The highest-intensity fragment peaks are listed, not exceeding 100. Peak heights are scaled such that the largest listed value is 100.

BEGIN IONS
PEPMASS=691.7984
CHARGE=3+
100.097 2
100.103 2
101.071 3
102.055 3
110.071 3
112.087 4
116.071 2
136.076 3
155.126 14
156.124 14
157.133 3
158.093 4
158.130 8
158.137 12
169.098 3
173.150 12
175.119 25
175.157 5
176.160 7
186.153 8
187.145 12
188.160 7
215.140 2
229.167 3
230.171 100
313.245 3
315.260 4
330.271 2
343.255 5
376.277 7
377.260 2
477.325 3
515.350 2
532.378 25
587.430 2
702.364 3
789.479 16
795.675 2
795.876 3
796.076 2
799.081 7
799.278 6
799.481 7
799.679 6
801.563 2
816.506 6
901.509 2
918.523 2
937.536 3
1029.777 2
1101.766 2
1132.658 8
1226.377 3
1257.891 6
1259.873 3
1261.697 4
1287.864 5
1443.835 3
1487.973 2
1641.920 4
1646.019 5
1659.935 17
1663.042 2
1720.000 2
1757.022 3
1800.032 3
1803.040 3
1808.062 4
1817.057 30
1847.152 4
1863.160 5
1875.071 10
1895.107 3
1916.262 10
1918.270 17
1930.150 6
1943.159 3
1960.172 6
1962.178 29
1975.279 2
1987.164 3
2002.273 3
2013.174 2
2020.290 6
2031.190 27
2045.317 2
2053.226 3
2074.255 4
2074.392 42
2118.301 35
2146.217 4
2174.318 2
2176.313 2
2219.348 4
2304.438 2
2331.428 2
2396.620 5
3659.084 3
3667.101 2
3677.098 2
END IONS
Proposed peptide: [+229.1629]-K[+229.1629]LTVK[+229.1629]PIETK[+229.1629]
Reliability: 90%
Modified residues: a TMT 6/10/11-plex tag on the N-terminus, a TMT 6/10/11-plex tag on K1, a TMT 6/10/11-plex tag on K5 and a TMT 6/10/11-plex tag on K10
Elemental formula: C85[13C]16H177N17[15N]4O23
Monoisotopic mass: 2072.3744 Da
Precursor mass error: -0.5 ppm
Matched intensity: 18%
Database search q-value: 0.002
Protein: PSME3-interacting protein (PSME3IP1, Q9GZU8)
Residues: 135-144
Species: Homo sapiens
Neutral mass: 2072.373 Da
Residues the ladder does not order: L2-T3, V4-K5, P6-E8
Assignments: 376.28 = y1+, 477.33 = y2+, 816.51 = y5+, 587.43 = b1+, 801.56 = b3+, 1257.89 = b5+, 799.48 = y5-NH3+, 102.06 = Imm-E, 230.17 = whole tag

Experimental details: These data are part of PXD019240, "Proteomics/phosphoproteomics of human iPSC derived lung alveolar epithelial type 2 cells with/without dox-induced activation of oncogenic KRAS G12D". Source organism: Homo sapiens. Recorded for this sample: strain: iPSC line with NKX2-1 GFP and SFTPC tdTomato reporters; material: iPSC-derived alveolar epithelial type 2 cells; genotype: doxycycline-inducible KRAS G12D in AAVS1; extract: whole proteome; tmt mix: doxycycline vs vehicle. Peptides were produced with trypsin as the protease. Measurements were performed with Q Exactive HF-X as the instrument. The software merged each recognised isotope cluster into one peak at charge 1.